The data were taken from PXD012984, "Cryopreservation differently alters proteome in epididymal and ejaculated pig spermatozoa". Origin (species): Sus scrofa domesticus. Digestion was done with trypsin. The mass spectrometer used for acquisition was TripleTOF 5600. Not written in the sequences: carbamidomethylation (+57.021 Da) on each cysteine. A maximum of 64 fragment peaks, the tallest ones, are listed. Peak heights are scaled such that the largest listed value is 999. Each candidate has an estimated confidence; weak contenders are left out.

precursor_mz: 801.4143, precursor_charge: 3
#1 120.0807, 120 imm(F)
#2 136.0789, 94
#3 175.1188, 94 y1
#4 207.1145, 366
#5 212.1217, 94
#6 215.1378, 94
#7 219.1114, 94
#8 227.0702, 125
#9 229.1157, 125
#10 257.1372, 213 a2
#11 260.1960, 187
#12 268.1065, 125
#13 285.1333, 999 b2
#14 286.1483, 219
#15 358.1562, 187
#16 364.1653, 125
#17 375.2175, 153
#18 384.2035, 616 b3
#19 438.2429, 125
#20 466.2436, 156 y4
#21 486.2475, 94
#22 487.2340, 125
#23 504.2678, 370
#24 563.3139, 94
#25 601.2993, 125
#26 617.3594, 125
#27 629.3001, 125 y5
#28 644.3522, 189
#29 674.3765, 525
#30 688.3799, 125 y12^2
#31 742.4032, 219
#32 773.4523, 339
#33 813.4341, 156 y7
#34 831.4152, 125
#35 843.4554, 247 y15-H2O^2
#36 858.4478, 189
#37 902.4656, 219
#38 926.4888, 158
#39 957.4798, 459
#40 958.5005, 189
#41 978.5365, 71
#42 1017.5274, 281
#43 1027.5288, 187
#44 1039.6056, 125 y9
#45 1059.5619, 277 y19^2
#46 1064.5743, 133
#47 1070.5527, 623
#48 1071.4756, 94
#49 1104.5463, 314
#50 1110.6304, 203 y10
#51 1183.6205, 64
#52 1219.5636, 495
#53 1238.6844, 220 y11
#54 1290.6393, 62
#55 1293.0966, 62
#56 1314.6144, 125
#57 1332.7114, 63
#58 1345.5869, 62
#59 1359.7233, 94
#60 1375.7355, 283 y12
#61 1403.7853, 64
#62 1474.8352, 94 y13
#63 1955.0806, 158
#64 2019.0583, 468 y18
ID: FHVPAM[+15.9949]QTVHQALLALYAYGR (prob. 90%)
Modifications: oxidation on M6; Elemental formula: C111H168N30O28S; Precursor mass error: -6.4 ppm; Explained intensity: 34%; Bond coverage: 11 of 20; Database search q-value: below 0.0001